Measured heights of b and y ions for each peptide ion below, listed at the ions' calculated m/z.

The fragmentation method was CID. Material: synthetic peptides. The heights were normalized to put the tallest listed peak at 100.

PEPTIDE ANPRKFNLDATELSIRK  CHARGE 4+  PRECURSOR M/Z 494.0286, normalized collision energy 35
139.438   1 (y(3)+++),
147.113   1 (y(1)),
152.111   1 (y(2)++),
186.087   5 (b(2)),
208.653   1 (y(3)++),
249.157   1 (y(6)+++),
252.169   5 (y(4)++),
276.821   1 (b(7)+++),
282.840   1 (y(7)+++),
283.140   1 (b(3)),
284.172   1 (b(5)++),
303.214   2 (y(2)),
308.711   21 (y(5)++),
352.858   1 (b(9)+++),
357.706   4 (b(6)++),
373.232   2 (y(6)++),
376.537   2 (b(10)+++),
382.556   2 (y(10)+++),
410.219   1 (b(11)+++),
414.727   3 (b(7)++),
416.298   13 (y(3)),
420.570   2 (y(11)+++),
423.756   1 (y(7)++),
439.241   2 (b(4)),
453.233   3 (b(12)+++),
459.274   5 (y(8)++),
469.593   3 (y(12)+++),
503.330   32 (y(4)),
512.291   1 (y(13)+++),
516.788   5 (y(9)++),
519.939   3 (b(14)+++),
528.783   6 (b(9)++),
557.634   2 (b(15)+++),
564.301   9 (b(10)++),
564.325   9 (y(14)+++),
567.336   19 (b(5)),
573.330   7 (y(10)++),
596.676   100 (y(15)+++),
609.667   13 (b(16)+++),
616.414   20 (y(5)),
630.351   9 (y(11)++),
634.690   7 (y(16)+++),
679.347   28 (b(12)++),
714.405   1 (b(6)),
735.889   5 (b(13)++),
745.457   4 (y(6)),
767.933   1 (y(13)++),
828.448   1 (b(7)),
835.947   1 (b(15)++),
846.504   1 (y(7)),
894.510   1 (y(15)++),
917.541   1 (y(8)),
941.532   1 (b(8)),
1032.568   1 (y(9)),
1056.558   1 (b(9)),
1127.596   1 (b(10)),
1145.652   1 (y(10))

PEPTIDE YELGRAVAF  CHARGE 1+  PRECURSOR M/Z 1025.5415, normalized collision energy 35
293.113   1 (b(2)),
336.192   1 (y(3)),
406.197   1 (b(3)),
407.229   1 (y(4)),
463.219   2 (b(4)),
563.330   4 (y(5)),
619.320   22 (b(5)),
620.352   5 (y(6)),
690.357   7 (b(6)),
733.436   100 (y(7)),
789.425   9 (b(7)),
860.462   39 (b(8)),
862.478   1 (y(8))

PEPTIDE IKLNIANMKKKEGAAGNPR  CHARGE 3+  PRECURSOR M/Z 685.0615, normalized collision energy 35
222.122   1 (y(4)++),
235.160   1 (b(4)++),
242.186   3 (b(2)),
272.172   3 (y(2)),
293.159   1 (y(6)++),
327.221   1 (b(6)++),
355.270   3 (b(3)),
384.242   1 (b(7)++),
386.191   1 (y(8)++),
386.215   1 (y(3)),
443.236   5 (y(4)),
450.238   6 (y(9)++),
469.313   2 (b(4)),
514.273   11 (y(5)),
514.286   11 (y(10)++),
577.858   6 (b(10)++),
578.333   6 (y(11)++),
582.397   5 (b(5)),
585.310   6 (y(6)),
641.905   44 (b(11)++),
642.332   44 (y(7)),
653.434   3 (b(6)),
700.875   3 (y(13)++),
706.426   12 (b(12)++),
734.937   3 (b(13)++),
736.394   27 (y(14)++),
767.477   1 (b(7)),
770.456   4 (b(14)++),
771.374   23 (y(8)),
792.936   12 (y(15)++),
805.974   8 (b(15)++),
834.485   1 (b(16)++),
849.957   40 (y(16)++),
891.506   4 (b(17)++),
898.518   9 (b(8)),
899.469   11 (y(9)),
906.499   100 (y(17)++),
940.033   2 (b(18)++),
970.547   3 (y(18)++),
1026.613   4 (b(9)),
1027.564   6 (y(10)),
1154.708   3 (b(10)),
1155.659   2 (y(11)),
1282.803   1 (b(11)),
1286.700   1 (y(12)),
1400.743   1 (y(13)),
1411.845   1 (b(12)),
1468.867   1 (b(13))

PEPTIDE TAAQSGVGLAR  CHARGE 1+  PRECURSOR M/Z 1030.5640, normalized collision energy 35
359.240   10 (y(3)),
372.188   30 (b(4)),
416.262   69 (y(4)),
459.220   20 (b(5)),
515.330   34 (y(5)),
516.241   20 (b(6)),
572.352   100 (y(6)),
615.310   33 (b(7)),
659.383   78 (y(7)),
672.331   27 (b(8)),
785.415   53 (b(9)),
787.442   47 (y(8)),
856.452   32 (b(10)),
858.479   98 (y(9)),
929.516   88 (y(10))